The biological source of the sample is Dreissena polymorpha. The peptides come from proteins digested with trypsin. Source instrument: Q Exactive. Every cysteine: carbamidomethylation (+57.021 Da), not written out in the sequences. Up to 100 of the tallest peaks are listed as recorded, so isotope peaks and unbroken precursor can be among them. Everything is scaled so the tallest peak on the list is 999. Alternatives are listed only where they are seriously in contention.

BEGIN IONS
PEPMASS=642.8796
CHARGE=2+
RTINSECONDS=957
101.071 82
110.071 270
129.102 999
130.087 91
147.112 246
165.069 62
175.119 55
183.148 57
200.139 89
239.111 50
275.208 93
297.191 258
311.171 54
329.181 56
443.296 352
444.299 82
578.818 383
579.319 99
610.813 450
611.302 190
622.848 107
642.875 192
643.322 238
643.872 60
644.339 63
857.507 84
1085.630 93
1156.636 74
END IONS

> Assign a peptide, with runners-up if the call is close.
- KAEVVDTVPAKK (99%)

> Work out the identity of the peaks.
129.102: y1-H2O
443.296: y4
297.191: int. PAK
147.112: y1
642.875: prec^2
275.208: y2
130.087: y1-NH3
200.139: b2
857.507: y8
444.299: y4 iso1
329.181: b3
311.171: b3-H2O

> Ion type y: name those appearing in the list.
y1, y2, y4 and y8.

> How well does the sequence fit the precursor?
With a calculated m/z of 642.8797, the error comes to -0.2 ppm.

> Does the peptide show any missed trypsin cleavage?
No cut occurred after K1 and K11, so the count is 2.